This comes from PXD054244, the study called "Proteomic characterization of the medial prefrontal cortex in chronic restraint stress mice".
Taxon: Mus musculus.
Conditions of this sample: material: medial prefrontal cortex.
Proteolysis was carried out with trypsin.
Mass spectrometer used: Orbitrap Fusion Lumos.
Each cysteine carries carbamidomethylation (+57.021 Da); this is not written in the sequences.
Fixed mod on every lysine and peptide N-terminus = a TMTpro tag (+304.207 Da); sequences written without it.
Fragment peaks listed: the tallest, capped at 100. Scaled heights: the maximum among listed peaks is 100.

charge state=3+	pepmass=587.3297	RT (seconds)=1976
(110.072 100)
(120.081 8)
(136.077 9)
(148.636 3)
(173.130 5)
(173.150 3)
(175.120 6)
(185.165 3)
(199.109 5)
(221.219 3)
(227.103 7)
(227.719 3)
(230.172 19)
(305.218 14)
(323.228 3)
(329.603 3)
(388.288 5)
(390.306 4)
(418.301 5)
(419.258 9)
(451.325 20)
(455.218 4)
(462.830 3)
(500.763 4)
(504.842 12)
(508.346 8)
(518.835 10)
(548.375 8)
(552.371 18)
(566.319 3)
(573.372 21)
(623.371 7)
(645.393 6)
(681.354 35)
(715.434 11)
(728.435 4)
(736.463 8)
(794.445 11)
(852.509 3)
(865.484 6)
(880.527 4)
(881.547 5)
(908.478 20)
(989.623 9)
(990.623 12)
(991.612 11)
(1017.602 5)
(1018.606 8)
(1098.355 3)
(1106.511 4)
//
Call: NFDINHYTK [99%]
Monoisotopic mass: 1758.9550 Da; Mass error: +7.0 ppm; Bonds covered: 8 of 8; Source protein: Syndetin (Vps50, Q8CI71); Location: 247-255; Taxon: Mus musculus; Order taken from the database: none
Annotation: [(110.072, "imm(H)"), (681.354, "b3"), (451.325, "y1"), (908.478, "b5"), (552.371, "y2"), (305.218, "cleaved tag"), (794.445, "b4"), (715.434, "y3"), (419.258, "b1"), (136.077, "imm(Y)"), (120.081, "imm(F)"), (566.319, "b2")]